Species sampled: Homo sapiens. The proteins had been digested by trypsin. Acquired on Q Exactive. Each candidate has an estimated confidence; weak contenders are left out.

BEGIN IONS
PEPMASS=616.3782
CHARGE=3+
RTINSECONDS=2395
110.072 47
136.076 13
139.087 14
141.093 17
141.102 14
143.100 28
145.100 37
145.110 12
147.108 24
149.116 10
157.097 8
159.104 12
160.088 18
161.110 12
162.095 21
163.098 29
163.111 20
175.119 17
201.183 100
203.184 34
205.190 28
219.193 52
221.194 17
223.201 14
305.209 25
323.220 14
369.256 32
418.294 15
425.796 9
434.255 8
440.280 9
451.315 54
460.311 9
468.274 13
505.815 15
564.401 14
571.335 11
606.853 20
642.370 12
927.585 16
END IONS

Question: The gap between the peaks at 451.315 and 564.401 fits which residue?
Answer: The gap amounts to 113.086; the matching residue is leucine or isoleucine (L/I) at residue mass 113.084.

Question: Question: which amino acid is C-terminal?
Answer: Lysine [K].

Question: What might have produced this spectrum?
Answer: (itraq8)-K(itraq8)LC(cam)MAALK(itraq8) [confident]

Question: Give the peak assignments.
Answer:
mz,ion
305.209,whole tag
369.256,b1^2
425.796,b2^2
451.315,y1
505.815,b3^2
564.401,y2
571.335,b4^2
606.853,b5^2
642.370,b6^2

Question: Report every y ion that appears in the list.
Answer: y1 and y2.

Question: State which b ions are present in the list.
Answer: b1, b2, b3, b4, b5 and b6.

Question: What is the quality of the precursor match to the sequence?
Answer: Against the calculated m/z of 616.3840, the error is -9.3 ppm.